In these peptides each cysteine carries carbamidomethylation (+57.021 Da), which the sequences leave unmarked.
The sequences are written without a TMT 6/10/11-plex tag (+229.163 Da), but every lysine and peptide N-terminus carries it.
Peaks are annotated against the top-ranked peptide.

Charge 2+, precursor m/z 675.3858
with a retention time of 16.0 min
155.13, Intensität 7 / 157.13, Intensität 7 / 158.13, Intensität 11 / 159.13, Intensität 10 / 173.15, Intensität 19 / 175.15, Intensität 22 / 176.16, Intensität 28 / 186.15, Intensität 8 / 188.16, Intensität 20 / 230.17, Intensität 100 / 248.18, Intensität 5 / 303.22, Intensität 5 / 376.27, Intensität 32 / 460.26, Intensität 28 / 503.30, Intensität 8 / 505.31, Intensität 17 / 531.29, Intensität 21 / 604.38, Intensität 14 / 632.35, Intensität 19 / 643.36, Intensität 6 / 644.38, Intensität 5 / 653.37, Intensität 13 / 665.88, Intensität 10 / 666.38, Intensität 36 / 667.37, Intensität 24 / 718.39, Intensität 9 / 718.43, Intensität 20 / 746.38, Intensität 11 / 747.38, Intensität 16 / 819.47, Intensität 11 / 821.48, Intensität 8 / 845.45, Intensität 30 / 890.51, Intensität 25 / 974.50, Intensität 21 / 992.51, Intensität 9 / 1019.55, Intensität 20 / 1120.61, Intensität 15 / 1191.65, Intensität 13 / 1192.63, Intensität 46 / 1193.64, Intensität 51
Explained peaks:
tag ion	230.17
precursor-H2O++	666.38
y1	376.27
b6	845.45
b2	460.26
y6	890.51
b3	531.29
b7	974.50
y7	1019.55
y4	718.43
b4	632.35
y2	505.31
y3	604.38
b5	746.38
y5	819.47
a5	718.39
a3	503.30
a1	303.22
Ranked matches:
1. TEATNVEK	near certain
Modified residues: only the fixed ones
Calculated mass: 1348.7604 Da
Explained intensity: 55%
Cleavages seen: 7 of 7
Neutral mass: 1348.757 Da
Order taken from the database: none

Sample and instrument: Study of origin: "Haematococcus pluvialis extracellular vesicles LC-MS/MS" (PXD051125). The enzyme used for digestion was trypsin.